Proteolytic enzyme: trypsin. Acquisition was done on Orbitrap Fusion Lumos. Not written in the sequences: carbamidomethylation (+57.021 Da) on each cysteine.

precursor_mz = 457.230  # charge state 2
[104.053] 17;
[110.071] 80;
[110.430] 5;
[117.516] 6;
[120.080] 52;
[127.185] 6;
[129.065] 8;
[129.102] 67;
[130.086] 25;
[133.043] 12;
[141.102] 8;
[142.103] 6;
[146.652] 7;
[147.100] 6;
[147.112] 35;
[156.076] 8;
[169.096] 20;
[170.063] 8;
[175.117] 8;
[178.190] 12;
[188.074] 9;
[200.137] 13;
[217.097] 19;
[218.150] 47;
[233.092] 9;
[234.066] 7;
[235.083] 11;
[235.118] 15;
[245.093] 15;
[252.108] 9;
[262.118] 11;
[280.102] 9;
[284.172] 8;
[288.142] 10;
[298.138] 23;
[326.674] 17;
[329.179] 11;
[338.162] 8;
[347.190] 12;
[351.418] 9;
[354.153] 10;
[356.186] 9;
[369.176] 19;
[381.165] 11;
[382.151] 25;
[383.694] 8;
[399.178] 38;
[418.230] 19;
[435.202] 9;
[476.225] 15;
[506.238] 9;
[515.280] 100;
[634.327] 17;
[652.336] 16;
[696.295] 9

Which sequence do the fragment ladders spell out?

The precursor's neutral mass is 912.445 Da, given m/z 457.230 and charge 2+.

y series from the C-terminal end, starting value H2O + H+ (19.018):
y1 147.112: +128.094 = K
y2 218.150: +71.038 = A
y3 347.190: +129.040 = E
y4 418.230: +71.040 = A
y5 515.280: +97.050 = P
y6 652.336: +137.056 = H
From the final y ion to the whole peptide (MH+): 261.12 = a gap, perhaps F + N

From the N-terminus, the b series, with one proton (1.007) as its origin:
b2 262.118: +261.111 = a gap, perhaps F + N
b3 399.178: +137.060 = H

These singly charged ions give only part of the sequence: [261.111]HPAEAK.

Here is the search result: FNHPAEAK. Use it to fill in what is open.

FN accounts for the 261.111 gap (calc. 261.111).
The whole peptide comes to 912.445 Da, against 912.445 measured.

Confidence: 99%
Peak assignments:
* 110.071 = immonium H
* 120.080 = immonium F
* 129.102 = y1-H2O
* 130.086 = y1-NH3
* 141.102 = internal PA-CO
* 147.112 = y1
* 169.096 = internal PA
* 200.137 = y2-H2O
* 218.150 = y2
* 235.118 = internal HP
* 245.093 = b2-NH3
* 252.108 = internal NH
* 262.118 = b2
* 298.138 = internal PAE
* 326.674 = y6²⁺
* 329.179 = y3-H2O
* 347.190 = y3
* 369.176 = internal PAEA
* 381.165 = b3-H2O
* 382.151 = b3-NH3
* 383.694 = y7²⁺
* 399.178 = b3
* 418.230 = y4
* 515.280 = y5
* 634.327 = y6-H2O
* 652.336 = y6